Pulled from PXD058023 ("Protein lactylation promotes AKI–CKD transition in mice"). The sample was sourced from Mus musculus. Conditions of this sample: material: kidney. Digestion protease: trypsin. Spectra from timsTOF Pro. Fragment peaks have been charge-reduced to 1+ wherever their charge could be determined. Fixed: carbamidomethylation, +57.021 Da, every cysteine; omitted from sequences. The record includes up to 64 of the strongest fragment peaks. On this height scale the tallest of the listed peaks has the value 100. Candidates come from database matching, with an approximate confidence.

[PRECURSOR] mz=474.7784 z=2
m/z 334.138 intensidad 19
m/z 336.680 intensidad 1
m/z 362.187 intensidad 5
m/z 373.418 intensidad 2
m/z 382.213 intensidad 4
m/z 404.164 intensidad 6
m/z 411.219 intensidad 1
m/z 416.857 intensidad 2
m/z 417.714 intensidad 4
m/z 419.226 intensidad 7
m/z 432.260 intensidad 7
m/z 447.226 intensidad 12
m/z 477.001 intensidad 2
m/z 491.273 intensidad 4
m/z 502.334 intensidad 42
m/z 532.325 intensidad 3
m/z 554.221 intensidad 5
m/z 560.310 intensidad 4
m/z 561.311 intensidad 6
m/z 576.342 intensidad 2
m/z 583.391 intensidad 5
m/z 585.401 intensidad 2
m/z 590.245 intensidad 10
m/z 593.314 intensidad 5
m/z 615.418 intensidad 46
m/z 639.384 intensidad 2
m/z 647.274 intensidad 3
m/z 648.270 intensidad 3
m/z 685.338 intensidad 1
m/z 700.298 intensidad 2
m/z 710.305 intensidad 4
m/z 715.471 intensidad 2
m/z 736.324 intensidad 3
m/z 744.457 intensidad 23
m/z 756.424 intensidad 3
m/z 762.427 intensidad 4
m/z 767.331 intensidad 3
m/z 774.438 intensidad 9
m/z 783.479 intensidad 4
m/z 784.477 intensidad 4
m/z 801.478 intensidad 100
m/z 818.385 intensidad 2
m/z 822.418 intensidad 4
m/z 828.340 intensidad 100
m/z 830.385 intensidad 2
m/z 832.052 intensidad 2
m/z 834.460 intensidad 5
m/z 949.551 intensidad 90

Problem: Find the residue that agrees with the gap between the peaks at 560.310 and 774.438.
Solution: The spacing of 214.128 matches lysine (K) with hydroxyisobutyrylation, whose residue mass is 214.132.

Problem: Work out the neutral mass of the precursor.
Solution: Applying (m/z − 1.00728) × 2 yields 947.542 Da.

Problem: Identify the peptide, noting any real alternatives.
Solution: FGEILK(+86.04)R
P(correct): 0.90

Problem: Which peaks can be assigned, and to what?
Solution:
mz,ion
502.334,y3
615.418,y4
744.457,y5
801.478,y6
334.138,b3
447.226,b4
560.310,b5
774.438,b6
783.479,y6-H2O
756.424,b6-H2O
419.226,a4